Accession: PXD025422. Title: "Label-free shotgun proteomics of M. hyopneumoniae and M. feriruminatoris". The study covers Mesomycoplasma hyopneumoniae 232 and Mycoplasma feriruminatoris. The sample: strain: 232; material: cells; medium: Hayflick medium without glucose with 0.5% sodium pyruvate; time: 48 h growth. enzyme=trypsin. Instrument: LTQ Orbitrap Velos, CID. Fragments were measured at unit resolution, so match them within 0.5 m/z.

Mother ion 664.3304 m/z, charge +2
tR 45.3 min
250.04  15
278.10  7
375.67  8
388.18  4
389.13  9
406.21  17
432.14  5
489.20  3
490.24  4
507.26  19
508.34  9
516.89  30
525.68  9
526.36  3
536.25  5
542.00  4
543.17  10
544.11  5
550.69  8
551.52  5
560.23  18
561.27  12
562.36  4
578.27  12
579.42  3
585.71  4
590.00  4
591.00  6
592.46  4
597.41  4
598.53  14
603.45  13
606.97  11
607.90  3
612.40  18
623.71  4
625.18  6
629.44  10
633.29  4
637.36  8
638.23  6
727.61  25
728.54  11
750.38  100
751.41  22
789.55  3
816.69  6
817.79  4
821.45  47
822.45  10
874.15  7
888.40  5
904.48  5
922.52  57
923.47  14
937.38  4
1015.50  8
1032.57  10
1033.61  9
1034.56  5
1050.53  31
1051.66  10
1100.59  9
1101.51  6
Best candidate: NYQTAPTYIEK
Posterior probability: 99%
Next best: nothing close
PTMs: none; Calculated monoisotopic mass: 1326.6456 Da; Bond coverage: 4 of 10; Protein match: PDxFFG protein (mhp165, Q601N7); Protein positions: 2023-2033; Protein's organism: Mesomycoplasma hyopneumoniae; Observed mass: 1326.646 Da
Peak identities: 750.38 [y6], 375.67 [y6++], 821.45 [y7 +A], 922.52 [y8 +T], 1050.53 [y9 +Q], 278.10 [b2 +NY], 406.21 [b3 +Q], 507.26 [b4 +T], 578.27 [b5 +A], 904.48 [y8-H2O], 1032.57 [y9-H2O], 516.89 [y9-H2O++], 388.18 [b3-H2O], 389.13 [b3-NH3], 489.20 [b4-H2O], 490.24 [b4-NH3], 560.23 [b5-H2O], 250.04 [a2], 579.42 [b5 13C], 751.41 [y6 13C], 822.45 [y7 13C], 923.47 [y8 13C], 1051.66 [y9 13C]